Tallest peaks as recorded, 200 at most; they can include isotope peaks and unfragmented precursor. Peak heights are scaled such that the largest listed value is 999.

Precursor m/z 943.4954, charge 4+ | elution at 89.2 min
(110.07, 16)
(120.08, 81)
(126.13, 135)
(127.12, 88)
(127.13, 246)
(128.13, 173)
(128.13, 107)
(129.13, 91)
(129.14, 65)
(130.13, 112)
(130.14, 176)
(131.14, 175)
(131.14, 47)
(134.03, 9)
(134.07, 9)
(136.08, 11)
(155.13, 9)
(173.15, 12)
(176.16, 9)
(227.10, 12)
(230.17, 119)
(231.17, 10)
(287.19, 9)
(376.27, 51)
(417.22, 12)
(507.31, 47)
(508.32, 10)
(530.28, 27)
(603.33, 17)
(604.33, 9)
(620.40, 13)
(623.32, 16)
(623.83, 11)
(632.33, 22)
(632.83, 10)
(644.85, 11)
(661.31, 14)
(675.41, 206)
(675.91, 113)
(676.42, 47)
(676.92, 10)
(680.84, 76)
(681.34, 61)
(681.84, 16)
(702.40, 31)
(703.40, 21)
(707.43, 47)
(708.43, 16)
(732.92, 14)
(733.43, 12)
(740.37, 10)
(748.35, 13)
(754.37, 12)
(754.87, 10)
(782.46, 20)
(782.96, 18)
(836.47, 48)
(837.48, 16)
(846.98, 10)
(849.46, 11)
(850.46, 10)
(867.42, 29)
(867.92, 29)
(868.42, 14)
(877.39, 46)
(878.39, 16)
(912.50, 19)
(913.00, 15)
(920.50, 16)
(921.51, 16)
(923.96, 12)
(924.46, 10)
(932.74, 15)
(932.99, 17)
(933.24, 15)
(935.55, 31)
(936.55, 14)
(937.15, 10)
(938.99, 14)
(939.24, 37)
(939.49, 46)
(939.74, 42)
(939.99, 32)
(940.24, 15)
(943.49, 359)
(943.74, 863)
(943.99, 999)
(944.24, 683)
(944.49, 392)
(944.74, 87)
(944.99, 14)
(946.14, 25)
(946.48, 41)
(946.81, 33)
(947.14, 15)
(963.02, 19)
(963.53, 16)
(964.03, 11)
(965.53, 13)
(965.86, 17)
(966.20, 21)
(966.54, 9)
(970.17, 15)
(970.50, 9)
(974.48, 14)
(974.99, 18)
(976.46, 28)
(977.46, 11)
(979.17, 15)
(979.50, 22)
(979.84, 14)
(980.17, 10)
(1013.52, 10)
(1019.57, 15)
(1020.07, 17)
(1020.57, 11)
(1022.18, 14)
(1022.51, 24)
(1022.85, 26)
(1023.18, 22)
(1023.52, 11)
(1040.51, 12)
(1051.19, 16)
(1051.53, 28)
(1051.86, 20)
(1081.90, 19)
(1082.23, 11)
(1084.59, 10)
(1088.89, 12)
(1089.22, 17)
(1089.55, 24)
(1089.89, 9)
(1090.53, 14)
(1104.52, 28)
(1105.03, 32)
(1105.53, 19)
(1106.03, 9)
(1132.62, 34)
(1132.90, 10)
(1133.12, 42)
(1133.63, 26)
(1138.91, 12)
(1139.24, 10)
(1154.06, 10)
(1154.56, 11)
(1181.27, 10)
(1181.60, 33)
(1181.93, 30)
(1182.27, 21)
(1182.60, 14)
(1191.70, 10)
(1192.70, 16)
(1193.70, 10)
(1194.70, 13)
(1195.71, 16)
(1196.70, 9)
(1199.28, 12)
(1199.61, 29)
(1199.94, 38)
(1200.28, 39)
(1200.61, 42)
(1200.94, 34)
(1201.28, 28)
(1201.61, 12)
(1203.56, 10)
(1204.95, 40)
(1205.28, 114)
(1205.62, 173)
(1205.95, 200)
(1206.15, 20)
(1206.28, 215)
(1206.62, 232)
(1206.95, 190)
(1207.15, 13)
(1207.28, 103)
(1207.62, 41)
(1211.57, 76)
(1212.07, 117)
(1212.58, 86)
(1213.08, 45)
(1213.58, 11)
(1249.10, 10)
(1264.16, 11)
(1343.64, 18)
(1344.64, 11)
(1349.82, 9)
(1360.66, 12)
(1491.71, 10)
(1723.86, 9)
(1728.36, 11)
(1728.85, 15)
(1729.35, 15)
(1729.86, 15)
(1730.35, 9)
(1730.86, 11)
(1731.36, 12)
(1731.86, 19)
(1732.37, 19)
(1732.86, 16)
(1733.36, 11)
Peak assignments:
376.27 y1
507.31 y2
620.40 y3
707.43 y4
836.47 y5
935.55 y6
1349.82 y8
675.41 y8^2+
732.92 y9^2+
782.46 y10^2+
846.98 y11^2+
912.50 y12^2+
963.02 y13^2+
1019.57 y14^2+
1132.62 y16^2+
1206.15 y17^2+
965.53 y21^3+
287.19 b1
530.28 b3
661.31 b4
748.35 b5
877.39 b6
976.46 b7
623.32 b9^2+
1360.66 b10
680.84 b10^2+
754.37 b11^2+
867.42 b13^2+
923.96 b14^2+
974.48 b15^2+
1104.52 b17^2+
1154.06 b18^2+
1211.57 b19^2+
946.14 b21^3+
979.17 b22^3+
1022.18 b23^3+
1051.19 b24^3+
1088.89 b25^3+
1343.64 b10-NH3
938.99 precursor-H2O^4+
939.24 precursor-NH3^4+
943.49 precursor^4+
227.10 internal-PE
120.08 F immonium
230.17 intact tag
126.13 reporter ion
127.12 reporter ion
127.13 reporter ion
128.13 reporter ion
128.13 reporter ion
129.13 reporter ion
129.14 reporter ion
130.13 reporter ion
130.14 reporter ion
131.14 reporter ion
131.14 reporter ion
231.17 intact tag isotope
508.32 y2 isotope
623.83 b9^2+ isotope
675.91 y8^2+ isotope
676.42 y8^2+ 2nd isotope
676.92 y8^2+ 3rd isotope
681.34 b10^2+ isotope
681.84 b10^2+ 2nd isotope
708.43 y4 isotope
733.43 y9^2+ isotope
754.87 b11^2+ isotope
782.96 y10^2+ isotope
837.48 y5 isotope
867.92 b13^2+ isotope
868.42 b13^2+ 2nd isotope
878.39 b6 isotope
913.00 y12^2+ isotope
924.46 b14^2+ isotope
936.55 y6 isotope
939.49 precursor-NH3^4+ isotope
939.74 precursor-NH3^4+ 2nd isotope
939.99 precursor-NH3^4+ 3rd isotope
943.74 precursor^4+ isotope
943.99 precursor^4+ 2nd isotope
944.24 precursor^4+ 3rd isotope
946.48 b21^3+ isotope
946.81 b21^3+ 2nd isotope
947.14 b21^3+ 3rd isotope
963.53 y13^2+ isotope
964.03 y13^2+ 2nd isotope
965.86 y21^3+ isotope
966.20 y21^3+ 2nd isotope
966.54 y21^3+ 3rd isotope
974.99 b15^2+ isotope
977.46 b7 isotope
979.50 b22^3+ isotope
979.84 b22^3+ 2nd isotope
980.17 b22^3+ 3rd isotope
1020.07 y14^2+ isotope
1020.57 y14^2+ 2nd isotope
1022.51 b23^3+ isotope
1022.85 b23^3+ 2nd isotope
1023.18 b23^3+ 3rd isotope
1051.53 b24^3+ isotope
1051.86 b24^3+ 2nd isotope
1089.22 b25^3+ isotope
1089.55 b25^3+ 2nd isotope
1089.89 b25^3+ 3rd isotope
1105.03 b17^2+ isotope
1105.53 b17^2+ 2nd isotope
1106.03 b17^2+ 3rd isotope
1133.12 y16^2+ isotope
1133.63 y16^2+ 2nd isotope
1154.56 b18^2+ isotope
1212.07 b19^2+ isotope
1212.58 b19^2+ 2nd isotope
1213.08 b19^2+ 3rd isotope
1344.64 b10-NH3 isotope
Putative IDs:
  (+229.16)-GNEMSEVLRDFPELTMEVDGK(+229.16)VESIMK(+229.16) | 99%
Mods: a TMT 6/10/11-plex tag on the N-terminus, a TMT 6/10/11-plex tag on K21 and a TMT 6/10/11-plex tag on K27; Precursor mass error: -0.6 ppm; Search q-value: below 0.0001; Source protein: V-type proton ATPase catalytic subunit A (Atp6v1a, P50516); Location: 281-307; Taxon: Mus musculus

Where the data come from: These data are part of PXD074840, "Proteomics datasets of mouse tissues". The sample was prepared from Mus musculus. Proteins were subjected to digestion with trypsin. Mass spectrometer: Orbitrap Exploris 240. Fragmentation method: HCD.